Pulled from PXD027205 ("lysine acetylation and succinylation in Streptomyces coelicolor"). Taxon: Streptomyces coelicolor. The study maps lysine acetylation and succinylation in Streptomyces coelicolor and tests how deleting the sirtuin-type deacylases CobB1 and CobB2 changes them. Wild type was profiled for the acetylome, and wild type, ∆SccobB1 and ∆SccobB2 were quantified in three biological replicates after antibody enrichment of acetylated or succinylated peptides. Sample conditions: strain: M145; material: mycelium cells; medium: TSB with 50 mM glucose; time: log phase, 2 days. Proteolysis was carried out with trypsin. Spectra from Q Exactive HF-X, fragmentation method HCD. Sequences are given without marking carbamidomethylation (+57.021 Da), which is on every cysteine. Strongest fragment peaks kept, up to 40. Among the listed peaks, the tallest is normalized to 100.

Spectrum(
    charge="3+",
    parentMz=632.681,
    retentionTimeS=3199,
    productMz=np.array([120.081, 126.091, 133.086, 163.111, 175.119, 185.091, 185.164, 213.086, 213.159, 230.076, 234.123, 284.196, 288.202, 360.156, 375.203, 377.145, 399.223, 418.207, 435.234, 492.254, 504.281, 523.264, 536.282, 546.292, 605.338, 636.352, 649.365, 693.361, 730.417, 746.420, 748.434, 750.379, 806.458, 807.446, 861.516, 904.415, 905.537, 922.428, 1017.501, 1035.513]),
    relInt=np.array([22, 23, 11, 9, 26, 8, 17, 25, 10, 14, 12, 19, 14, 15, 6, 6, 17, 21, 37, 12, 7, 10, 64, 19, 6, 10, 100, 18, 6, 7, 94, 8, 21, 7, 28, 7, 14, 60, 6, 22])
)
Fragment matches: [(175.12, "y1 +R"), (435.23, "y3 +PY"), (536.28, "y4 +T"), (649.37, "y5 +L"), (748.43, "y6 +V"), (861.52, "y7 +L"), (284.20, "b2 +IK(ac)"), (399.22, "b3 +D"), (546.29, "b4 +F"), (693.36, "b5 +F"), (750.38, "b6 +G"), (922.43, "b8 +GD"), (1035.51, "b9 +L"), (418.21, "y3-NH3"), (730.42, "y6-H2O"), (904.42, "b8-H2O"), (1017.50, "b9-H2O"), (185.16, "internal-LV-CO"), (213.16, "internal-LV"), (230.08, "internal-GGD"), (377.15, "internal-FGGD"), (120.08, "imm(F)"), (126.09, "imm(K(ac)-NH3)")]
Best match: IK(ac)DFFGGDLLVLTPYR
Confidence in the match: 0.95
Alternatives: none in contention
Molecular formula: C91H138N20O24; Intensity explained: 77%; Cleavages seen: 12 of 15; Protein match: Alanine racemase N-terminal domain-containing protein (SCO3903, Q9X8T9); Neutral mass: 1895.021 Da